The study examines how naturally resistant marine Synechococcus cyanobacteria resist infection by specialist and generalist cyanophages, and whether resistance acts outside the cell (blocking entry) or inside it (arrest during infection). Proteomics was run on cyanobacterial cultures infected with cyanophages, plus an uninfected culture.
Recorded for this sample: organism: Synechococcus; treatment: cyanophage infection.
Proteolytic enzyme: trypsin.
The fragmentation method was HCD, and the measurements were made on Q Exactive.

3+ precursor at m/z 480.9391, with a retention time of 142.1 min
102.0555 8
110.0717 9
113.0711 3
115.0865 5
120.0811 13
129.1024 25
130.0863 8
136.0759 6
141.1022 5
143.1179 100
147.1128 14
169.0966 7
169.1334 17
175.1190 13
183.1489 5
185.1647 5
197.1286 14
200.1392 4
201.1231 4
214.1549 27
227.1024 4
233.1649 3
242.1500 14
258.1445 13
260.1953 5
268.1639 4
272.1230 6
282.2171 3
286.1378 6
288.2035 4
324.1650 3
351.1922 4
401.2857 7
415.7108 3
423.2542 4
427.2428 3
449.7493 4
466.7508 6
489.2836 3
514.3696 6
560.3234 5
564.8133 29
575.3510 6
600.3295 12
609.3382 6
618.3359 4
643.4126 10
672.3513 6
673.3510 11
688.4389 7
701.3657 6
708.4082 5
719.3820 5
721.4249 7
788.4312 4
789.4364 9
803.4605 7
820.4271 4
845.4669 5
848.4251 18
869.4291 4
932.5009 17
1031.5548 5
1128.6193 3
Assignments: 147.1128 y1 +K | 260.1953 y2 +L | 609.3382 y4 +WY | 708.4082 y5 +V | 845.4669 y6 +H | 932.5009 y7 +S | 466.7508 y7^2+ | 1128.6193 y9 +PV | 564.8133 y9^2+ | 600.3295 y10^2+ +A | 242.1500 b2 +[Carbamidomethyl]-LA | 129.1024 y1-H2O | 130.0863 y1-NH3 | 143.1179 a1 | 214.1549 a2 | 141.1022 internal AP-CO | 169.0966 internal AP | 169.1334 internal PV-CO | 197.1286 internal PV | 268.1639 internal APV | 324.1650 internal VSH | 110.0717 imm H | 136.0759 imm Y
Shortlist:
  [Carbamidomethyl]-LAAPVSHVWYLK (65%)
  something else (35%)